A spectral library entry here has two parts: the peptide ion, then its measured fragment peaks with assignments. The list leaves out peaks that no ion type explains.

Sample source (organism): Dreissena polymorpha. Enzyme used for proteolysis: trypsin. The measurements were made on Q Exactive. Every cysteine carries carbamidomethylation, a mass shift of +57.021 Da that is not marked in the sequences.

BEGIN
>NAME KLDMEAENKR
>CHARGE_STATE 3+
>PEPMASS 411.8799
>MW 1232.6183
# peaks
86.097 0.45 [immonium L/I]
102.055 0.44 [immonium E]
104.053 0.22 [immonium M]
112.087 0.18 [immonium R-NH3]
158.092 0.12 [y1-NH3]
175.119 1.00 [y1]
303.213 0.15 [y2]
309.172 0.07 [y5++]
417.257 0.32 [y3]
439.211 0.14 [y7++]
496.729 0.13 [y8++]
546.298 0.31 [y4]
617.338 0.44 [y5]
728.367 0.07 [y6-H2O]
746.380 0.29 [y6]
877.423 0.14 [y7]
992.445 0.14 [y8]
END
How sure: confident, 99%

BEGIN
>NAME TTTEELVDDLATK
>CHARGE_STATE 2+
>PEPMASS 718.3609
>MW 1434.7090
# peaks
102.055 0.15 [immonium E]
129.102 1.00 [y1-H2O]
130.086 0.70 [y1-NH3]
147.113 0.31 [y1]
175.107 0.43 [a2]
185.092 0.69 [b2-H2O]
201.123 0.27 [int. DL-CO]
203.103 0.65 [b2]
213.086 0.28 [int. TE-H2O]
215.139 0.20 [int. EL-CO]
229.118 0.15 [int. DL]
231.097 0.41 [int. TE]
243.133 0.16 [int. EL]
248.160 0.39 [y2]
286.140 0.39 [b3-H2O]
319.198 0.29 [y3]
342.129 0.17 [int. TEE-H2O]
360.138 0.34 [int. TEE]
432.280 0.31 [y4]
547.309 0.23 [y5]
662.337 0.64 [y6]
761.407 0.76 [y7]
874.489 0.61 [y8]
1003.527 0.58 [y9]
1132.577 0.23 [y10]
1233.626 0.24 [y11]
END
How sure: confident, 99%